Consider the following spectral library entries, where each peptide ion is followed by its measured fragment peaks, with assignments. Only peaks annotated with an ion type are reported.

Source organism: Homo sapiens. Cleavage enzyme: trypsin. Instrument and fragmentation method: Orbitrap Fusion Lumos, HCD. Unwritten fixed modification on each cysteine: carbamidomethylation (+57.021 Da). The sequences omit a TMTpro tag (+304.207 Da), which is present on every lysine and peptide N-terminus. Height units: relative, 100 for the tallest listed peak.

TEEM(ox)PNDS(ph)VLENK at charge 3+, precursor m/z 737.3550
Masse 212.102 Int. 11 int(PN)
Masse 305.213 Int. 12 cleaved tag
Masse 327.129 Int. 22 int(PND)
Masse 406.262 Int. 6 b1
Masse 451.319 Int. 28 y1
Masse 535.304 Int. 10 b2
Masse 565.362 Int. 39 y2
Masse 664.346 Int. 30 b3
Masse 676.394 Int. 9 y3-H2O
Masse 694.404 Int. 42 y3
Masse 747.383 Int. 18 b4-CH4SO
Masse 793.370 Int. 8 b4-H2O
Masse 807.488 Int. 30 y4
Masse 811.381 Int. 100 b4
Masse 1022.476 Int. 6 b6
Masse 1206.523 Int. 8 b8-H3PO4
Confidence in the match: almost certain